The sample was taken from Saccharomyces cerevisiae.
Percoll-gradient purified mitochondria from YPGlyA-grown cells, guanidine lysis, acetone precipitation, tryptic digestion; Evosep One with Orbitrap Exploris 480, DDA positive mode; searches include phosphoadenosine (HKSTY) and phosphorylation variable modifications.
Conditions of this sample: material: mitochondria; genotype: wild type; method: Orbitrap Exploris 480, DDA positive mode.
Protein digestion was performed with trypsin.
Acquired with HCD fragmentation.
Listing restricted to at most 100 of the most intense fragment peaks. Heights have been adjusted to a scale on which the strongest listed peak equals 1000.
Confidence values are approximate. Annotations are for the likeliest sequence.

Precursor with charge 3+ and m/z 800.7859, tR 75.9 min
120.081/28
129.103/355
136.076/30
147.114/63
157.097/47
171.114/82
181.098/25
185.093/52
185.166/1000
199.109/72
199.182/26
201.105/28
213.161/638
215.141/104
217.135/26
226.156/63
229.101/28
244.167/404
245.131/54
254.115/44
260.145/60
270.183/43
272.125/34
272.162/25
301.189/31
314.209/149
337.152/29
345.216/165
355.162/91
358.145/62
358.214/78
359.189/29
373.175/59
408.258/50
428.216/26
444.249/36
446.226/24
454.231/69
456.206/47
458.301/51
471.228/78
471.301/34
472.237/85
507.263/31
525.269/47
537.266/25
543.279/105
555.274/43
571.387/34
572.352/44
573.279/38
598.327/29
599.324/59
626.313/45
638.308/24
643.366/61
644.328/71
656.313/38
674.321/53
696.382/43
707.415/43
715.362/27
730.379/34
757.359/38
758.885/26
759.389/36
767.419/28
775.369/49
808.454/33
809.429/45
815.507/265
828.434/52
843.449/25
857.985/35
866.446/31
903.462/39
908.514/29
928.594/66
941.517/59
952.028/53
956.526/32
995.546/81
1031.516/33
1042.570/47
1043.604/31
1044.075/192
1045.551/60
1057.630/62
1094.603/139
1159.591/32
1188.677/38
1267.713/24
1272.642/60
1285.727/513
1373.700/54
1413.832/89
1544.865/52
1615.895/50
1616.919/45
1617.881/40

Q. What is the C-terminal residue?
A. Lysine, K.

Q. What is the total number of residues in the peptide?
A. 22 amino acid residues.

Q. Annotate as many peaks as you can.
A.
147.11  y1 +K
244.17  y2 +P
345.22  y3 +T
458.30  y4 +I
571.39  y5 +I
815.51  y7 +PF
408.26  y7++
928.59  y8 +L
1057.63  y9 +E
1188.68  y10 +M
1285.73  y11 +P
643.37  y11++
1413.83  y12 +K
707.42  y12++
1544.87  y13 +M
1615.90  y14 +A
808.45  y14++
857.99  y15++ +V
908.51  y16++ +T
952.03  y17++ +S
995.55  y18++ +S
1044.08  y19++ +P
696.38  y19+++
1094.60  y20++ +T
213.16  b2 +VI
314.21  b3 +T
129.10  y1-H2O
226.16  y2-H2O
1267.71  y11-H2O
598.33  b12-NH3++
185.17  a2
157.10  int(PS-CO)
171.11  int(VA)
181.10  int(TP-H2O)
185.09  int(PS)
199.11  int(TP)
201.11  int(PM-CO)
215.14  int(IT)
217.14  int(PF-CO)
229.10  int(PM)
245.13  int(PF)
254.12  int(PSS-H2O)
260.15  int(MK)
272.13  int(PSS)
272.16  int(TVA)
358.15  int(PME)
358.21  int(LPF)
373.18  int(TPSS)
471.23  int(PMEL)
471.30  int(LPFI)
543.28  int(PSSTVA)
120.08  Imm-F

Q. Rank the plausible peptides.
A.
* VITPSSTVAMKPMELPFIITPK (99%)